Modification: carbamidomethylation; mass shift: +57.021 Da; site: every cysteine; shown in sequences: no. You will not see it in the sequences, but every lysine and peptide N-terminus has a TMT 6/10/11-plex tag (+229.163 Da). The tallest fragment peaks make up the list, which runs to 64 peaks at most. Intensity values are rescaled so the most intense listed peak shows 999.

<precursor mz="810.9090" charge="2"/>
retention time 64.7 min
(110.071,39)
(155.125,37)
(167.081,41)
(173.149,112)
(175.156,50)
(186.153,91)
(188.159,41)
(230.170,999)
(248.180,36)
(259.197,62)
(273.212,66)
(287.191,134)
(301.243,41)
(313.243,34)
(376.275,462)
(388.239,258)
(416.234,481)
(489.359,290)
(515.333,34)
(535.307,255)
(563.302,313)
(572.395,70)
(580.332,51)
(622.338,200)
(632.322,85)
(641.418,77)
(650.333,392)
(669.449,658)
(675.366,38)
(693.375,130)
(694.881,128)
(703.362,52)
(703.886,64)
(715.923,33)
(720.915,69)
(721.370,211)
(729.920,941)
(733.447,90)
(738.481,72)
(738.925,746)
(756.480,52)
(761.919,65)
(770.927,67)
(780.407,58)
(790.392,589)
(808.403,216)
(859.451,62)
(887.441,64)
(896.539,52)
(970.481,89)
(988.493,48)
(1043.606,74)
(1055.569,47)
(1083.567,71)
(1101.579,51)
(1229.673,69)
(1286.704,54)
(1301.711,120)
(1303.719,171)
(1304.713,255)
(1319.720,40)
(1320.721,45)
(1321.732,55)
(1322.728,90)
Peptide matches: {"GEFSAS[+79.9663]PM[+15.9949]LK": "99%"}
Modified residues: phosphorylation on S6 and oxidation on M8; Theoretical neutral mass: 1619.8036 Da; Protein: Serine/arginine repetitive matrix protein 2 (SRRM2, Q9UQ35); Observed mass: 1619.803 Da; Residues whose order the peaks leave open: P7-M8
Peak annotations: 376.275 y1+, 489.359 y2+, 733.447 y4+, 287.191 b1+, 416.234 b2+, 563.302 b3+, 650.333 b4+, 721.370 b5+, 572.395 y3-CH4SO+, 669.449 y4-CH4SO+, 632.322 b4-H2O+, 703.362 b5-H2O+, 790.392 b6-H3PO4+, 887.441 b7-H3PO4+, 259.197 a1+, 388.239 a2+, 535.307 a3+, 622.338 a4+, 693.375 a5+, 761.919 p-H3PO4++, 230.170 whole tag

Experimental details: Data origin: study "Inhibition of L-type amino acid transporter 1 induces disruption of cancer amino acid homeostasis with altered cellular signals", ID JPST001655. Sample species: Homo sapiens. Sample details: material: biliary tract cancer cells; strain: KKU-100; time: 15 min; extract: Fe(III)-IMAC phosphopeptide enrichment. Cleavage enzyme: trypsin. MS instrument: Q Exactive.